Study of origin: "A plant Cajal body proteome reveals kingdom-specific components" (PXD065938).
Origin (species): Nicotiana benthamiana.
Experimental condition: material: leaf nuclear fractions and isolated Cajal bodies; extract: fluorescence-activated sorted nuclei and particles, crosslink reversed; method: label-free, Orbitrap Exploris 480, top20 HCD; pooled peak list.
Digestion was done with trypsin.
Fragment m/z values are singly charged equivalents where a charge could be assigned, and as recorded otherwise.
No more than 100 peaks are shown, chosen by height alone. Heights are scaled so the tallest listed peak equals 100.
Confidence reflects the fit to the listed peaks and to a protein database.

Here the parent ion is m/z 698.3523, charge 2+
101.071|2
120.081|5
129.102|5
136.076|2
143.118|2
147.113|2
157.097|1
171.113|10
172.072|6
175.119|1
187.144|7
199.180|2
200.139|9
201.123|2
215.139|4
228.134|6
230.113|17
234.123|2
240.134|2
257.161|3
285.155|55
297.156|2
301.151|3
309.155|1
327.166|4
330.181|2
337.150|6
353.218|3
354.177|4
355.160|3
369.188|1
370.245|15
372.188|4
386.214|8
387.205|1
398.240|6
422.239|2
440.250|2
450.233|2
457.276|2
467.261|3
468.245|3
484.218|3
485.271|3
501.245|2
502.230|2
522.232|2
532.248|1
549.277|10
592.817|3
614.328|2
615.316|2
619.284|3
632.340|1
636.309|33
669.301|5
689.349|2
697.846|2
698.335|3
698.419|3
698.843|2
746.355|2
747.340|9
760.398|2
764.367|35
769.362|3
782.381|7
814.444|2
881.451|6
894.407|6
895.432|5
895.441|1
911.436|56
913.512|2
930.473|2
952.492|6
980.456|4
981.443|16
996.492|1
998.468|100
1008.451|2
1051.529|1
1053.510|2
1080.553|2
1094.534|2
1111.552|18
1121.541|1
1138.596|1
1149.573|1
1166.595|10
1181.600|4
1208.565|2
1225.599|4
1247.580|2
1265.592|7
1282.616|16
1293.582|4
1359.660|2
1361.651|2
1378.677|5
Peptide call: IGNLSFQSYRPN [very strong, 99%]
Elemental formula: C62H94N18O19
Monoisotopic mass: 1394.6943 Da
Precursor error: -3.0 ppm
Bonds covered: 10 of 11
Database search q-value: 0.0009
Protein match: Cytochrome f (petA, Q3C1I8)
Protein positions: 132-143
Order not fixed by the main ion series: P11-N12
Peak labels: 230.113 = y2; 386.214 = y3; 549.277 = y4; 636.309 = y5; 764.367 = y6; 911.436 = y7; 998.468 = y8; 1111.552 = y9; 1225.599 = y10; 1282.616 = y11; 171.113 = b2; 285.155 = b3; 398.240 = b4; 485.271 = b5; 632.340 = b6; 760.398 = b7; 1166.595 = b10; 369.188 = y3-NH3; 532.248 = y4-NH3; 619.284 = y5-NH3; 746.355 = y6-H2O; 747.340 = y6-NH3; 894.407 = y7-NH3; 980.456 = y8-H2O; 981.443 = y8-NH3; 1094.534 = y9-NH3; 1208.565 = y10-NH3; 1265.592 = y11-NH3; 467.261 = b5-H2O; 468.245 = b5-NH3; 614.328 = b6-H2O; 615.316 = b6-NH3; 1149.573 = b10-NH3; 143.118 = a2; 257.161 = a3; 370.245 = a4; 457.276 = a5; 1138.596 = a10; 689.349 = parent-H2O 2+; 172.072 = int. GN; 200.139 = int. NL-CO; 201.123 = int. LS; 228.134 = int. NL; 372.188 = int. GNLS; 101.071 = immonium Q; 120.081 = immonium F; 136.076 = immonium Y